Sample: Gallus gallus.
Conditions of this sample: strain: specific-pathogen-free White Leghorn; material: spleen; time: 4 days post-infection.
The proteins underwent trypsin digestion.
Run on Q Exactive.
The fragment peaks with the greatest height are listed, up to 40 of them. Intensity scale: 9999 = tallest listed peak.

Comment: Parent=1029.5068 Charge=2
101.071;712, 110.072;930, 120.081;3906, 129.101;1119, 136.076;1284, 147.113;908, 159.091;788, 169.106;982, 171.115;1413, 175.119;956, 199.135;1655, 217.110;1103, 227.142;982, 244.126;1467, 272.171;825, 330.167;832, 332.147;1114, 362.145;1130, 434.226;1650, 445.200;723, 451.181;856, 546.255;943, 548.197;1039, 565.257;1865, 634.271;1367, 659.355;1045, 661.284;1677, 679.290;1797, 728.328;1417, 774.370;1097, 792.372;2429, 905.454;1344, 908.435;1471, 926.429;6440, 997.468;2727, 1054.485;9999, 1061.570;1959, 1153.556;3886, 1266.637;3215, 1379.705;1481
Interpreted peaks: [(1054.49, "y10"), (926.43, "y8"), (120.08, "immonium F"), (1153.56, "y11"), (1266.64, "y12"), (997.47, "y9"), (792.37, "b7"), (1061.57, "b10"), (565.26, "y5"), (679.29, "b6"), (661.28, "b6-H2O"), (434.23, "y4"), (1379.71, "y13"), (908.44, "y8-H2O"), (728.33, "y6"), (905.45, "b8"), (136.08, "immonium Y"), (129.10, "y1-H2O"), (774.37, "b7-H2O"), (548.20, "b5-H2O"), (147.11, "y1"), (451.18, "b4"), (330.17, "internal TDL")]
Candidate peptides: {"DSFTDLLLVGAPTYMGTEK": "99%"}
PTMs: none
Formula: C92H144N20O31S
Calculated monoisotopic mass: 2057.0027 Da
Error: -1.8 ppm
Matched intensity: 75%
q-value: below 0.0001
Neutral mass: 2056.999 Da
Order not fixed by the main ion series: D1-T4, D5-L6, P12-T13, G16-E18